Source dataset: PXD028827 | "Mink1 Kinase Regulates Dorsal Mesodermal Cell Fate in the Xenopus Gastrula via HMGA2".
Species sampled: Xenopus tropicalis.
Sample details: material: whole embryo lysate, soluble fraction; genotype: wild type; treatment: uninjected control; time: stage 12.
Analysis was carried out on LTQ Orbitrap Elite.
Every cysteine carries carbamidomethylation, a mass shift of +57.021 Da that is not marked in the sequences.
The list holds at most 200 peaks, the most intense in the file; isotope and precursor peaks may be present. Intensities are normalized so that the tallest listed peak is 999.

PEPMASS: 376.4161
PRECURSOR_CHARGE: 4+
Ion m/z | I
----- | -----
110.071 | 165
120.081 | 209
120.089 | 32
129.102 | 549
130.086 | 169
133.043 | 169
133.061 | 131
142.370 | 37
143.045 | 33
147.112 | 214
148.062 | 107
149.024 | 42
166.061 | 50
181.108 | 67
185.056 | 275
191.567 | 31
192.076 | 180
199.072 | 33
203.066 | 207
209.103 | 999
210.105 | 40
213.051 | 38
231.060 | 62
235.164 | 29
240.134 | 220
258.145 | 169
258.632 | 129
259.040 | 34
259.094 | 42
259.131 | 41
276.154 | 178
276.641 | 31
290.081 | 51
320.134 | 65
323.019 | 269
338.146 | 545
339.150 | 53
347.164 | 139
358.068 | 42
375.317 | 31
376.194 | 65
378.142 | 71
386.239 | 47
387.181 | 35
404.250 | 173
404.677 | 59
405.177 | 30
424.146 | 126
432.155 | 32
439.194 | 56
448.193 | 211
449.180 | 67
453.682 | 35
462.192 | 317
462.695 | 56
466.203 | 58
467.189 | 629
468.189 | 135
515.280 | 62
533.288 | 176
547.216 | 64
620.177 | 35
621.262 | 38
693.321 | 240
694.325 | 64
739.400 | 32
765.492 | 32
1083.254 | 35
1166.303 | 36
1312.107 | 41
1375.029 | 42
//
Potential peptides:
- AHEEIDDCEKEK, probability 0.99
PTMs: only the fixed ones
Precursor error: -0.1 ppm
Matched intensity: 68%
Bond coverage: 10 of 11
Residues whose order the peaks leave open: A1-H2
Fragment matches: 110.071 imm H, 129.102 y_1-H2O, 130.086 y_1-NH3, 133.043 imm C(cam), 147.112 y_1, 181.108 a_2, 203.066 internal DD-CO, 209.103 b_2, 210.105 b_2 iso1, 231.060 internal DD, 258.145 y_2-H2O, 259.094 internal EE, 276.154 y_2, 290.081 internal CE, 320.134 b_3-H2O, 338.146 b_3, 339.150 b_3 iso1, 347.164 y_5²⁺, 386.239 y_3-H2O, 387.181 internal EKE, 404.250 y_3, 404.677 y_6²⁺, 405.177 y_6²⁺ iso1, 439.194 a_4, 449.180 b_4-H2O, 453.682 y_7-NH3²⁺, 462.192 y_7²⁺, 462.695 y_7²⁺ iso1, 467.189 b_4, 468.189 b_4 iso1, 515.280 y_4-H2O, 533.288 y_4, 547.216 internal CEKE, 693.321 y_5, 694.325 y_5 iso1